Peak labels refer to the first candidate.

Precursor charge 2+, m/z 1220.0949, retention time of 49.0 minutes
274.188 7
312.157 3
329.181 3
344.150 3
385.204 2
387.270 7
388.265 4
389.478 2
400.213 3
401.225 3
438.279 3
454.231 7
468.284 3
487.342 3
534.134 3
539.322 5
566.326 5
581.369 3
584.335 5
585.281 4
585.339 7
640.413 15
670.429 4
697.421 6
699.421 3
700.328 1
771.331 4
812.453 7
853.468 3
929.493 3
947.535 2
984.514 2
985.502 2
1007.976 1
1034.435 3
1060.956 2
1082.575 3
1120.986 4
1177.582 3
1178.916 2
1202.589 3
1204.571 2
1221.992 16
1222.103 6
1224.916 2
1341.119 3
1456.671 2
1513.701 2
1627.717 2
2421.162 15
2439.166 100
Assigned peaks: 274.19 y2; 312.16 b3-NH3; 329.18 b3; 387.27 y3; 400.21 b4; 454.23 b5-NH3; 566.33 b6-H2O; 584.34 b6; 640.41 y6; 697.42 b7; 812.45 b8; 947.54 y9; 984.51 b10; 1177.58 y11; 1627.72 y15; 2439.17 p
Candidates, best first:
1. QSIAALLDDGDYDDGSYGPVLVR: firm, 99%
Formula: C106H163N27O39
Precursor mass error: +6.2 ppm
Cleavages seen: 11 of 22
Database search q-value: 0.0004
Protein match: Cytochrome c peroxidase, mitochondrial (CHLRE_09g401886v5, A0A2K3DF40)
Organism: Chlamydomonas reinhardtii
Observed mass: 2438.175 Da
Order not shown by the fragments: Q1-I3, A5-L6, D9-G10, D11-Y12, G15-Y17, G18-V20, V22-R23

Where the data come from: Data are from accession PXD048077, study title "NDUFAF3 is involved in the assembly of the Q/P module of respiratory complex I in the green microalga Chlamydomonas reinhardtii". The sample derives from Chlamydomonas reinhardtii. The study asks how mitochondrial complex I, including the ferredoxin bridge and carbonic anhydrase domain, is assembled in Chlamydomonas reinhardtii, focusing on the assembly factor NDUFAF3. Mitochondria from a strain with C-terminally 3xFLAG-tagged NDUFAF3 were used for anti-FLAG immunoprecipitations, compared with wild-type mitochondria. Protein G immunoprecipitations with or without TYKY antibodies were also run, and interacting proteins were identified by mass spectrometry. Sample conditions: material: purified mitochondria; extract: immunoprecipitation eluate. Protein digestion was performed with trypsin. The instrument in this experiment was Q Exactive.